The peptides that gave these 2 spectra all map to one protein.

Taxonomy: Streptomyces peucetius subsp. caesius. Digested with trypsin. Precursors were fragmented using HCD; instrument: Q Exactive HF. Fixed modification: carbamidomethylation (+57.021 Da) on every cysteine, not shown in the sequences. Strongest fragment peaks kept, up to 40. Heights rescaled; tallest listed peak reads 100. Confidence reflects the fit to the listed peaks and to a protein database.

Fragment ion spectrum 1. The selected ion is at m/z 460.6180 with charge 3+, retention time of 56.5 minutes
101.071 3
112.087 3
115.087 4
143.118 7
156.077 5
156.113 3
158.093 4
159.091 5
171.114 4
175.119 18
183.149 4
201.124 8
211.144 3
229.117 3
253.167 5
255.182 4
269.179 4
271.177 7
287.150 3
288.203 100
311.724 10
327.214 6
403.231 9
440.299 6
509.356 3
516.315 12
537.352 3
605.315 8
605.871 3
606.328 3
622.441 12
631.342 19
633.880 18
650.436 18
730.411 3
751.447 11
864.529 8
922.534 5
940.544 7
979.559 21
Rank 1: LGLRPLVDLDLR
Estimated confidence: 99%
Ions assigned: 175.12: y(1) +R | 288.20: y(2) +L | 403.23: y(3) +D | 516.32: y(4) +L | 631.34: y(5) +D | 730.41: y(6) +V | 940.54: y(8) +PL | 633.88: y(11)²⁺ +GLR | 171.11: b(2) +LG | 440.30: b(4) +LR | 537.35: b(5) +P | 269.18: b(5)²⁺ | 650.44: b(6) +L | 864.53: b(8) +VD | 158.09: y(1)-NH3 | 271.18: y(2)-NH3 | 922.53: y(8)-H2O | 143.12: a(2) | 509.36: a(5) | 622.44: a(6) | 183.15: int PL-CO | 201.12: int DL-CO | 211.14: int PL | 229.12: int DL | 327.21: int GLR | 112.09: Imm-R-NH3

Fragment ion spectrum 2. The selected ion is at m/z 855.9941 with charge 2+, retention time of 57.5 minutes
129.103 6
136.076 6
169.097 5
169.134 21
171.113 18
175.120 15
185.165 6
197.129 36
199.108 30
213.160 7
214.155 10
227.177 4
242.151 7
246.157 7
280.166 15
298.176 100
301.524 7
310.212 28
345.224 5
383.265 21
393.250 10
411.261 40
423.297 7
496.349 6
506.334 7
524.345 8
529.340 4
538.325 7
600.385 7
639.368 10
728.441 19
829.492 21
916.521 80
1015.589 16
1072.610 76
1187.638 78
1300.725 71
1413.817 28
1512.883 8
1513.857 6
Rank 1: TPVILDGVSTGAAALVAR
Estimated confidence: 99%
Ions assigned: 175.12: y(1) +R | 246.16: y(2) +A | 345.22: y(3) +V | 529.34: y(5) +AL | 600.39: y(6) +A | 728.44: y(8) +GA | 829.49: y(9) +T | 916.52: y(10) +S | 1015.59: y(11) +V | 1072.61: y(12) +G | 1187.64: y(13) +D | 1300.73: y(14) +L | 1413.82: y(15) +I | 1512.88: y(16) +V | 199.11: b(2) +TP | 298.18: b(3) +V | 411.26: b(4) +I | 524.35: b(5) +L | 639.37: b(6) +D | 280.17: b(3)-H2O | 393.25: b(4)-H2O | 506.33: b(5)-H2O | 171.11: a(2) | 383.27: a(4) | 496.35: a(5) | 169.13: int PV-CO | 185.17: int VI-CO | 197.13: int PV | 213.16: int VI | 227.18: int IL | 310.21: int PVI | 423.30: int PVIL | 538.33: int PVILD

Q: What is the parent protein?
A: Nicotinate-nucleotide--dimethylbenzimidazole phosphoribosyltransferase (cobT, A0ABY6I4E2).

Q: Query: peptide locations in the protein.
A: TPVILDGVSTGAAALVAR (1200-1217), LGLRPLVDLDLR (1245-1256).

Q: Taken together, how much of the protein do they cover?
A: Coverage by residue: 30 of 1291 (2%).